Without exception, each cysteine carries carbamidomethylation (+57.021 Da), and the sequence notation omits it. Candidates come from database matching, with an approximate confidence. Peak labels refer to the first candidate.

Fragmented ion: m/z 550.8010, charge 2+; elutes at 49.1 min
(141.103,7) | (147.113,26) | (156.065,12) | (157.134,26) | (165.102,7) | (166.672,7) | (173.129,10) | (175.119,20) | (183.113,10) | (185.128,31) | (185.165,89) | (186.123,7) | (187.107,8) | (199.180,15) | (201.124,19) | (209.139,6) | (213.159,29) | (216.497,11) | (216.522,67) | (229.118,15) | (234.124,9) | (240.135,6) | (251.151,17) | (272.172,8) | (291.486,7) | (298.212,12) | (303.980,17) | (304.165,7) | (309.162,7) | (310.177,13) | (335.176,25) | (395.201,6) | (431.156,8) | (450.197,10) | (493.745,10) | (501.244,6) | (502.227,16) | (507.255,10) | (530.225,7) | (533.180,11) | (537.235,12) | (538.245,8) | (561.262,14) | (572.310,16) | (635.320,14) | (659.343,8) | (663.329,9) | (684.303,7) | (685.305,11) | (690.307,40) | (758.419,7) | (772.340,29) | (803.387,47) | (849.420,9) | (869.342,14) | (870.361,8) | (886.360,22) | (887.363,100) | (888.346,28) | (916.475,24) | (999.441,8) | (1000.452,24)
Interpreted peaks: [(175.12, "y1"), (304.17, "y2"), (561.26, "y4"), (690.31, "y5"), (803.39, "y6"), (916.48, "y7"), (185.13, "b2"), (298.21, "b3"), (157.13, "a2")]
Rank 1: ALLLEEQER (secure, 99%)
Mods: none | Theoretical neutral mass: 1099.5873 Da | Mass error: +0.1 ppm | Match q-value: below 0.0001 | Organism: Bos taurus | Neutral mass: 1099.587 Da

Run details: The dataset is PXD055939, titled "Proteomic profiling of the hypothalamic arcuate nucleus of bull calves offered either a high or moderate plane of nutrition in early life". The sample was taken from Bos taurus. Experimental condition: material: hypothalamic arcuate nucleus. Peptides were produced with trypsin as the protease. Fragment spectra were generated by HCD and measured on Q Exactive HF.